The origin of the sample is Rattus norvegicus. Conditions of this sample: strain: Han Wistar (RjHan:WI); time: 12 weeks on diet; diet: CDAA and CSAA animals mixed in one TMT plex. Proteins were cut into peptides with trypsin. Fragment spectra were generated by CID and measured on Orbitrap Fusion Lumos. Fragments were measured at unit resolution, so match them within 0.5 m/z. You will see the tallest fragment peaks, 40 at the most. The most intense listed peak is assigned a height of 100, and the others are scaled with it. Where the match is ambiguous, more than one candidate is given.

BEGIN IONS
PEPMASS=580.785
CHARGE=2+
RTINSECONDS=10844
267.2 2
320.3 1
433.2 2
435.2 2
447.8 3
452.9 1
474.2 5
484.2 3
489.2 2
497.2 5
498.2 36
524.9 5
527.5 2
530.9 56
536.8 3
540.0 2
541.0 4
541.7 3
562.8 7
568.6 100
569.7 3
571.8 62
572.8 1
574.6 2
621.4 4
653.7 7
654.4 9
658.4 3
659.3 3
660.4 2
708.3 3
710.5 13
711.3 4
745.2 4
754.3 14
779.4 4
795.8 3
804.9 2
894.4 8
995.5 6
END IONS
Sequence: (tmt)-DYLSADTF, probability 90%
PTMs: a TMT 6/10/11-plex tag on the N-terminus
Cleavages seen: 5 of 7
Protein's organism: Rattus norvegicus
Observed mass: 1159.555 Da
Peptide ends: one end was not made by the enzyme
Order not fixed by the main ion series: D1-L3
Ions assigned:
- 267.2: y2
- 435.2: y4-H2O
- 571.8: p-H2O++
- 621.4: b3
- 708.3: b4
- 779.4: b5
- 894.4: b6
- 995.5: b7